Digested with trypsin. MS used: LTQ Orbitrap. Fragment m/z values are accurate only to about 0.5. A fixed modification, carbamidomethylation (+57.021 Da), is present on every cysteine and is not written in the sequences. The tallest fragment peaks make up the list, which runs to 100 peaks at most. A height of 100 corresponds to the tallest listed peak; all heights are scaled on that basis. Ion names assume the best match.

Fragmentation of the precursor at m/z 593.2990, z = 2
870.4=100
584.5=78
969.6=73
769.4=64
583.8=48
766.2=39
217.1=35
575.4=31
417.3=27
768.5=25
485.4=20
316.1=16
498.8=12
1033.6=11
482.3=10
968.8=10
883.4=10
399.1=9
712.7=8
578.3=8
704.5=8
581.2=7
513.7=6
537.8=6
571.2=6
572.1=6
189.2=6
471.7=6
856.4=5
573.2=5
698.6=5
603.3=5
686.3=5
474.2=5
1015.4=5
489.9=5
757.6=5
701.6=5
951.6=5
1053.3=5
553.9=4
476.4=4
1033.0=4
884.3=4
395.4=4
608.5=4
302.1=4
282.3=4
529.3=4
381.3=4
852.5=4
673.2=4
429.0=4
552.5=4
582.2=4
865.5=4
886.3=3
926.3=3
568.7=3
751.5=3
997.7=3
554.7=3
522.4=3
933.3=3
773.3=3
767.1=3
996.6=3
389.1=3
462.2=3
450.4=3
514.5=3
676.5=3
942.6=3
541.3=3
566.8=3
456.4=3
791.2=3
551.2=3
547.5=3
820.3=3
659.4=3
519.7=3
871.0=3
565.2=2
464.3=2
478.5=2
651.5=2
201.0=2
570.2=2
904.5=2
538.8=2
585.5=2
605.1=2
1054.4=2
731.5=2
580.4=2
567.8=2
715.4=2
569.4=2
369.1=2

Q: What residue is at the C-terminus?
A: Lysine, i.e. K.

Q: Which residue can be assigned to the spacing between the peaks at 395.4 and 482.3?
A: Peak-to-peak difference 86.9; matches serine (S), residue mass 87.0.

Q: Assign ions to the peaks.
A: a2 (189.2); b2 (217.1); y2 (282.3); b3 (316.1); y3 (395.4); b4-H2O (399.1); b4 (417.3); b5 (474.2); y4 (482.3); y9++ (485.4); prec-H2O++ (584.5); b6 (603.3); b7-H2O (686.3); b7 (704.5); y6 (712.7); y7-H2O (751.5); y7 (769.4); b8-H2O (773.3); y8-H2O (852.5); y8 (870.4); b9 (904.5); y9-H2O (951.6); y9 (969.6); b10 (1033.6)

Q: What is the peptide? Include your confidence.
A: {"SEVTGETSLEK(+6)": "99%"}

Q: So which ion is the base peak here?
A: The signal at m/z 870.4 is annotated y8: the last 8 residues (TGETSLEK), charge 1+.